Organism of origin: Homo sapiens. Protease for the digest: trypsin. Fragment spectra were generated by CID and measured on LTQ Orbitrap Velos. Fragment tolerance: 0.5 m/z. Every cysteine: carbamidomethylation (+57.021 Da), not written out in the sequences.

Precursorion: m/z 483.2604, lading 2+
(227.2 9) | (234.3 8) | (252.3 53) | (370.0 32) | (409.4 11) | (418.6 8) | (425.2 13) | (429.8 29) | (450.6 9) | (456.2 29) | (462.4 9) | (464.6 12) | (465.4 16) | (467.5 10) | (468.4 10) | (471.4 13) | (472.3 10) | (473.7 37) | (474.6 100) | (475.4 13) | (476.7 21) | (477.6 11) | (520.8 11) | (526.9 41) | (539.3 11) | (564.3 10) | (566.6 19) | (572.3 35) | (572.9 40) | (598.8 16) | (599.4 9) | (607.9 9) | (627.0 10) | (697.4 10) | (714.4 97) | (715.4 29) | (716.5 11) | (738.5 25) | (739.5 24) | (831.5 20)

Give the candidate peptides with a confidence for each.
K(+6.02)DWYDVK(+6.02)
Probability correct: 0.95

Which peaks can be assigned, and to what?
y2-H2O (234.3); y2 (252.3); b3-H2O (418.6); parent-H2O++ (474.6); b4 (599.4); b5-NH3 (697.4); b5 (714.4); b5 iso1 (715.4); y6 (831.5)

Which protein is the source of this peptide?
Small ribosomal subunit protein eS1 (RPS3A, P61247), residues 28 to 34.

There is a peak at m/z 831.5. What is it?
The peak at m/z 831.5 comes from y6, that is, the last 6 residues (DWYDVK), charge 1+.